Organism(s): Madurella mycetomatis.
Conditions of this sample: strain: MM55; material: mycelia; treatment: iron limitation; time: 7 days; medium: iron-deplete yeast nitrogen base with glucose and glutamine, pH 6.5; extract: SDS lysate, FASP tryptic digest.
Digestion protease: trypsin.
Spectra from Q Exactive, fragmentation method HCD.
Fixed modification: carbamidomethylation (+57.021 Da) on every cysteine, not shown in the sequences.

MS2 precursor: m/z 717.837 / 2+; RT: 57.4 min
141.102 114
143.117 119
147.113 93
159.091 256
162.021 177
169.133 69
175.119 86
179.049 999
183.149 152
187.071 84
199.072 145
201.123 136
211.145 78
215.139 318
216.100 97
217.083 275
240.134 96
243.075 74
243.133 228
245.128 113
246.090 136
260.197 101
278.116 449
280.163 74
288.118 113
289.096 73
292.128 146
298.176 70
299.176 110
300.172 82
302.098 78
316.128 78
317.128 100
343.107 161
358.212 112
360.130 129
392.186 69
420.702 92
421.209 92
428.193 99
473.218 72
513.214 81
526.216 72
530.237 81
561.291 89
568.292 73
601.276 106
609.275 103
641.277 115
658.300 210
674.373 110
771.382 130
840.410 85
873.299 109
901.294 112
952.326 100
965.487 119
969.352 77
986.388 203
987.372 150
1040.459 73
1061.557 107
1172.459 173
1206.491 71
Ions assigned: y1+ +C at 179.049 | y2+ +V at 278.116 | b2+ +QC at 289.096 | b3+ +A at 360.130 | b4+ +I at 473.218 | b5+ +G at 530.237 | b6+ +A at 601.276 | b7+ +G at 658.300 | b8+ +L at 771.382 | b3-NH3+ at 343.107 | b5-NH3+ at 513.214 | b7-NH3+ at 641.277 | b9-H2O+ at 840.410 | internal SEA at 288.118
Sequence: QCAIGAGLSEAVVC
Estimated probability: 98%
Mods: only the fixed ones | Calculated mass: 1433.6643 Da | Source protein: acetyl-CoA C-acetyltransferase (MMYC01_206671, A0A175VQU5) | Protein positions: 72-85 | Protein's organism: Madurella mycetomatis | Neutral mass: 1433.659 Da